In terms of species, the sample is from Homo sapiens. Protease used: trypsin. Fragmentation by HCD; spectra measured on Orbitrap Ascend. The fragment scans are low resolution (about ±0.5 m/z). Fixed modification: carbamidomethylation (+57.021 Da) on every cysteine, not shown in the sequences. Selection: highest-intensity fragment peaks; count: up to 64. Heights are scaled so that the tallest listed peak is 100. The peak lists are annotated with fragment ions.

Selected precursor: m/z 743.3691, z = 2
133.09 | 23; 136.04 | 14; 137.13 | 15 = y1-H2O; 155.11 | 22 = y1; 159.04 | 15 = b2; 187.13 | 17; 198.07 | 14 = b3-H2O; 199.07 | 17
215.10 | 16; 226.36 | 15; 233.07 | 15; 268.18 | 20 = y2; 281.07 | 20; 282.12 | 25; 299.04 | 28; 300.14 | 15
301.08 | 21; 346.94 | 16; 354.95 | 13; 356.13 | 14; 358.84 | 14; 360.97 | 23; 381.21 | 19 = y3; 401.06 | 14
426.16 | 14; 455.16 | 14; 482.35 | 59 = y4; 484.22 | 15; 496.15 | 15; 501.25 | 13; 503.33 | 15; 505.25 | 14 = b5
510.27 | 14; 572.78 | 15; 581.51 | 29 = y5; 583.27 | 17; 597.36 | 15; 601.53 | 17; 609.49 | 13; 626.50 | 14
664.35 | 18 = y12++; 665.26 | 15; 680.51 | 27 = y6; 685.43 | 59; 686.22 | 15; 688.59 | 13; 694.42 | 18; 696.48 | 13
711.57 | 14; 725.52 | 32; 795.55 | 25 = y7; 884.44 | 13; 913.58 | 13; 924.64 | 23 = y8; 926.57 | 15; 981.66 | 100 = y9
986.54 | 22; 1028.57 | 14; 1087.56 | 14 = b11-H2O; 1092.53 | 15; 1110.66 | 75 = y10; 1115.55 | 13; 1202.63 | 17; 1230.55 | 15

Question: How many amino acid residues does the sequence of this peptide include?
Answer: Residue count: 14.

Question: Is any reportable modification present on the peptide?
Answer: Yes. To be listed: a heavy SILAC label on K14.

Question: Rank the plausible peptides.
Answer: ASGCEGEDVVTLLK(+8)
P(correct): 99%

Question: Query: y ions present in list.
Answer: y1, y2, y3, y4, y5, y6, y7, y8, y9, y10 and y12.